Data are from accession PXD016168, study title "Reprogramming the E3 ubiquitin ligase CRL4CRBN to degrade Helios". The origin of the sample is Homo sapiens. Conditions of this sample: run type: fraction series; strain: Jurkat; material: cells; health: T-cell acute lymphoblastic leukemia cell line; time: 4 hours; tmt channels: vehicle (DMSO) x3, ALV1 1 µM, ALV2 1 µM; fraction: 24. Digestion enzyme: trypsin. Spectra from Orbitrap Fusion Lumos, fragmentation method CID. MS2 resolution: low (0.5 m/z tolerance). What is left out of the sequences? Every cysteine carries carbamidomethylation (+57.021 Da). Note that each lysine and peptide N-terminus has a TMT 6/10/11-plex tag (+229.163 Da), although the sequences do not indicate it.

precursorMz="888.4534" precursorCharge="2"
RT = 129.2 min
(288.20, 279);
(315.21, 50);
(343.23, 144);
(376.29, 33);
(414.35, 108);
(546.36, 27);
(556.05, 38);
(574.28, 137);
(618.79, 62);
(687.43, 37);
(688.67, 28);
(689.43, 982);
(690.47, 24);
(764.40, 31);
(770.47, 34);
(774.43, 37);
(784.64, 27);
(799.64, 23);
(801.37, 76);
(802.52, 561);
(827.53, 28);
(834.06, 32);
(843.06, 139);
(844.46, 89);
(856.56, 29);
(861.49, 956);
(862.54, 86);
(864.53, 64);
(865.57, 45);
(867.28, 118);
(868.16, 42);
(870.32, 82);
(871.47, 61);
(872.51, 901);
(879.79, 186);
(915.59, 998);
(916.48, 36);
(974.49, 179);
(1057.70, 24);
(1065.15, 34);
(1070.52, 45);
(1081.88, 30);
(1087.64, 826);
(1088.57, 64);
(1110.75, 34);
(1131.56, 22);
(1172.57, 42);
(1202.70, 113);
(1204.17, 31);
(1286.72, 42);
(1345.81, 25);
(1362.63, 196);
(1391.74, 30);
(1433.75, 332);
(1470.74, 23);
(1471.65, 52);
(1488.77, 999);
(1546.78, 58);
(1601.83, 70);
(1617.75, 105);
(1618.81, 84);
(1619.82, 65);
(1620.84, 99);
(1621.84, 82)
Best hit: LACDLLPCNSDLR
Posterior probability: 0.99
Modifications: only the fixed ones
Formula: C71[13C]4H127N20[15N]O24S2
Calculated mass: 1774.8909 Da
Precursor error: +0.8 ppm
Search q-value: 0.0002
Organism: Homo sapiens
Neutral mass: 1774.892 Da
Marked peaks:
ion	m/z
y2+	288.20
y6+	764.40
y7+	861.49
y8+	974.49
y9+	1087.64
y10+	1202.70
y11+	1362.63
y12+	1433.75
b1+	343.23
b2+	414.35
b3+	574.28
b4+	689.43
b5+	802.52
b6+	915.59
b8+	1172.57
b9+	1286.72
b11+	1488.77
b12+	1601.83
y7-NH3+	844.46
y9-NH3+	1070.52
b5-H2O+	784.64
b11-H2O+	1470.74
b11-NH3+	1471.65
a1+	315.21
a3+	546.36
a5+	774.43
precursor-H2O++	879.79
b4+ M+1	690.47
y7+ M+1	862.54
b6+ M+1	916.48
y9+ M+1	1088.57